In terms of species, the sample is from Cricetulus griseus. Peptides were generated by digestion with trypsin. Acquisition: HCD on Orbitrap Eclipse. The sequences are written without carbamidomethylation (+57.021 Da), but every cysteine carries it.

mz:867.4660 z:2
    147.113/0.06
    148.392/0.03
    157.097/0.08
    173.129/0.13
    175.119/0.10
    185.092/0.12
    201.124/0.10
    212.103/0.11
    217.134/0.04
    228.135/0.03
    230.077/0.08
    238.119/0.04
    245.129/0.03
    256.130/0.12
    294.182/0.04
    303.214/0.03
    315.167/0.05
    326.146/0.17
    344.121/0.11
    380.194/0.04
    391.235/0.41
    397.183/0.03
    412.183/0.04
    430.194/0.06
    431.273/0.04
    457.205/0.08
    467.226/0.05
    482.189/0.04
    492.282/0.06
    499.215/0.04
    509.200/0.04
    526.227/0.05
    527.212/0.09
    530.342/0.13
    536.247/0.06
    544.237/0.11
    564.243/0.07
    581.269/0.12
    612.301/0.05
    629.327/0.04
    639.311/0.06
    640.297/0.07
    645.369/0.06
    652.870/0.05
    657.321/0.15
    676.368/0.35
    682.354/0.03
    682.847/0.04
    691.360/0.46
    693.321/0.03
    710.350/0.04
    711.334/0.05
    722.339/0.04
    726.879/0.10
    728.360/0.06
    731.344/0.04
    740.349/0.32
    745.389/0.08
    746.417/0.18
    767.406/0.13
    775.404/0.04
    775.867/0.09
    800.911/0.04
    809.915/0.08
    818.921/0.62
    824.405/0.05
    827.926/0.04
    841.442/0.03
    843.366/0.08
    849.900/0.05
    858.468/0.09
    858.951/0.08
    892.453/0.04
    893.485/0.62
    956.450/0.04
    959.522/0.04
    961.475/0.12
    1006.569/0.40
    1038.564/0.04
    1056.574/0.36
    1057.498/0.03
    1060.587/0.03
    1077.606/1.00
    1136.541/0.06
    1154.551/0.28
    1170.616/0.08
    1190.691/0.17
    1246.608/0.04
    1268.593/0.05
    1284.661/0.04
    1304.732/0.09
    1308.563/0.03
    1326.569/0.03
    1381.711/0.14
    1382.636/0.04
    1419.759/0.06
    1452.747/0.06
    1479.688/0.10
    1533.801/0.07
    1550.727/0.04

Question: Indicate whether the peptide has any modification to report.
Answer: No reportable modification.

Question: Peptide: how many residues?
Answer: 15 residues long.

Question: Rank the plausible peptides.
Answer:
* SINDNIAIFTDVQKR: secure

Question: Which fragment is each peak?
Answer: 1077.606 is y9 | 893.485 is y7 | 1006.569 is y8 | 746.417 is y6 | 1190.691 is y10 | 657.321 is b6 | 767.406 is y13^2 | 173.129 is a2 | 530.342 is y4 | 544.237 is b5 | 344.121 is int(NDN) | 201.124 is b2 | 175.119 is y1 | 527.212 is b5-NH3 | 1304.732 is y11 | 457.205 is int(INDN) | 858.951 is p-NH3^2 | 230.077 is int(ND) | 640.297 is b6-NH3 | 1533.801 is y13 | 430.194 is b4 | 645.369 is y5 | 728.360 is b7 | 1419.759 is y12 | 639.311 is b6-H2O | 711.334 is b7-NH3 | 652.870 is y11^2 | 526.227 is b5-H2O | 315.167 is b3 | 431.273 is y3 | 412.183 is b4-H2O | 629.327 is a6 | 710.350 is b7-H2O | 228.135 is int(IN) | 841.442 is b8 | 1060.587 is y9-NH3 | 303.214 is y2

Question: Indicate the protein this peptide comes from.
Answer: Cytoskeleton-associated protein 4 isoform X2 (Ckap4, A0A9J7F639), residues 226 to 240.

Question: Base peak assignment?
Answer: Ion y9 is the peak at m/z 1077.606: the last 9 residues (AIFTDVQKR), charge 1+.

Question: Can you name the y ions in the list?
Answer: y1, y2, y3, y4, y5, y6, y7, y8, y9, y10, y11, y12 and y13.

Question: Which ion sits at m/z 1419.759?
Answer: The peak at m/z 1419.759 belongs to y12, i.e. the last 12 residues (DNIAIFTDVQKR), charge 1+.